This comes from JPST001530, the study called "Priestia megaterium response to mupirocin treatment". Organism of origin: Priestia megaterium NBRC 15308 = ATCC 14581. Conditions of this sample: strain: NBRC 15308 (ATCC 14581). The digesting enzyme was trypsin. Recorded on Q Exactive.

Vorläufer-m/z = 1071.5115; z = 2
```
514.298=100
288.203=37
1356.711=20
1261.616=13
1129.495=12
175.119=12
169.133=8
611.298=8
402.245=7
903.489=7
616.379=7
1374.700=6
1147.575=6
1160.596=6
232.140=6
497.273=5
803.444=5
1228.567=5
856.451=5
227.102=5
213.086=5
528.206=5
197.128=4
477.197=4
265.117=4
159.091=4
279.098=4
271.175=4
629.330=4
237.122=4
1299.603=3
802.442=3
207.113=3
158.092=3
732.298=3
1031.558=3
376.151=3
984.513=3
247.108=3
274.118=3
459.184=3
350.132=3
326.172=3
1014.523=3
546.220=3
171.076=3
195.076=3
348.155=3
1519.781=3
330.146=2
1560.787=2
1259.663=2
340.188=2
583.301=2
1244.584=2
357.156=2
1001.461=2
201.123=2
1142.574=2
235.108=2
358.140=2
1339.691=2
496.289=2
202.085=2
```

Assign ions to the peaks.
175.119: y1 +R, 288.203: y2 +L, 514.298: y4 +PE, 629.330: y5 +D, 856.451: y7 +NL, 984.513: y8 +Q, 1147.575: y9 +Y, 1261.616: y10 +N, 1374.700: y11 +I, 1560.787: y12 +W, 158.092: y1-NH3, 271.175: y2-NH3, 496.289: y4-H2O, 497.273: y4-NH3, 1244.584: y10-NH3, 213.086: b2-H2O, 376.151: b3-H2O, 477.197: b4-H2O, 227.102: int. PE, 237.122: int. TY-CO, 247.108: int. TY-H2O, 265.117: int. TY, 274.118: int. SW, 326.172: int. LDP, 340.188: int. PEL, 159.091: imm(W)

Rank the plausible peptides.
ETYTSWINYQNLDPELR
Posterior probability: 99%